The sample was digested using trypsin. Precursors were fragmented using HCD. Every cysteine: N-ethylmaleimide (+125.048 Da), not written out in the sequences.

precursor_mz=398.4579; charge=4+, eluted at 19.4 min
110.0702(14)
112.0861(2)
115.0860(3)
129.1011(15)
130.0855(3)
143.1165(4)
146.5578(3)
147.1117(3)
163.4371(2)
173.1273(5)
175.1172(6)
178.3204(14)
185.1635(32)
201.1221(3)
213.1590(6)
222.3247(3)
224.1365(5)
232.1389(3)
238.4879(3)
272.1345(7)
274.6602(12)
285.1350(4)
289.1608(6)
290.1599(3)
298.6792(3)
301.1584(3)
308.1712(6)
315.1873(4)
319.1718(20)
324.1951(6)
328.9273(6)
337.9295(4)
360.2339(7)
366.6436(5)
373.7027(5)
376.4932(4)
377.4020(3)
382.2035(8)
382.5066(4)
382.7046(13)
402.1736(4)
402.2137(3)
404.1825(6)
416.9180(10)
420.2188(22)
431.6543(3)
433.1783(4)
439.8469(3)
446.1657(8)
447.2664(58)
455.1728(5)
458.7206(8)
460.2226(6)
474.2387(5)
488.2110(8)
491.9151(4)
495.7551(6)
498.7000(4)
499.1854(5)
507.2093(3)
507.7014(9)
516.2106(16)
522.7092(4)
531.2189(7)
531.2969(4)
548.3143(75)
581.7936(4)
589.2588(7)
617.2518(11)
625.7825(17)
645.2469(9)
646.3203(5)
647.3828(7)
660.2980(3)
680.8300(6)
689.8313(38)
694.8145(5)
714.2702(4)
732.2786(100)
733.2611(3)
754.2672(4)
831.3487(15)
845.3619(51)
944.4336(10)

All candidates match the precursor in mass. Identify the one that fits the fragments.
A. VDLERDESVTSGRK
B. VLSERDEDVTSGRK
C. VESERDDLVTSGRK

The answer is B. Series b and y, matched ions: 9 for A, 14 for B and 11 for C.

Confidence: 99%
Assignments: 112.0861 [Imm-R-NH3]; 129.1011 [y1-H2O+]; 130.0855 [y1-NH3+]; 147.1117 [y1+]; 185.1635 [a2+]; 213.1590 [b2+]; 224.1365 [y4++]; 274.6602 [y5++]; 315.1873 [y6-H2O++]; 324.1951 [y6++]; 360.2339 [y3+]; 447.2664 [y4+]; 460.2226 [y12+++]; 488.2110 [internal SERD]; 548.3143 [y5+]; 581.7936 [y10++]; 646.3203 [y11++]; 647.3828 [y6+]; 680.8300 [y12-H2O++]; 689.8313 [y12++]; 944.4336 [b8+]